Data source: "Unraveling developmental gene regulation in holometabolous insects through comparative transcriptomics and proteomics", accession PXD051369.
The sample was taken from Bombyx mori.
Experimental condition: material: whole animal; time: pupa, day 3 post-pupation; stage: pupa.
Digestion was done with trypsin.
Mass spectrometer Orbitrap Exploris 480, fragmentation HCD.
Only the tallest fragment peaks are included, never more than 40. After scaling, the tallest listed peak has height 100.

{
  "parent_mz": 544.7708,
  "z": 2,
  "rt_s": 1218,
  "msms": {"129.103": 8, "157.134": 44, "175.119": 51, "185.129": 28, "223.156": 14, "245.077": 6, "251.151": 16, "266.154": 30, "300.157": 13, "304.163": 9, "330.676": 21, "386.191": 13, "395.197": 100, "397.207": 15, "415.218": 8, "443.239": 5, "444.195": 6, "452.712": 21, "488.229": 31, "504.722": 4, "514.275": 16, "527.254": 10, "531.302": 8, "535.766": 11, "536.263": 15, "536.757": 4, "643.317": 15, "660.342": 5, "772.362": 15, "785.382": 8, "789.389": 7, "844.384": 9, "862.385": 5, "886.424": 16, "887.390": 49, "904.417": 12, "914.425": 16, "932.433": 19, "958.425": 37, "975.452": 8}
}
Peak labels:
* 175.119 = y1
* 304.163 = y2
* 531.302 = y4
* 266.154 = y4²⁺
* 660.342 = y5
* 330.676 = y5²⁺
* 789.389 = y6
* 395.197 = y6²⁺
* 904.417 = y7
* 452.712 = y7²⁺
* 975.452 = y8
* 488.229 = y8²⁺
* 185.129 = b2
* 300.157 = b3
* 785.382 = b7
* 914.425 = b8
* 443.239 = y3-NH3
* 514.275 = y4-NH3
* 643.317 = y5-NH3
* 772.362 = y6-NH3
* 386.191 = y6-H2O²⁺
* 887.390 = y7-NH3
* 444.195 = y7-NH3²⁺
* 958.425 = y8-NH3
* 157.134 = a2
* 886.424 = a8
* 535.766 = p-H2O²⁺
* 536.263 = p-NH3²⁺
* 245.077 = int DE
Rank 1: LADEEARER (confident)
Modified residues: none | Residues the ladder does not order: A6-R7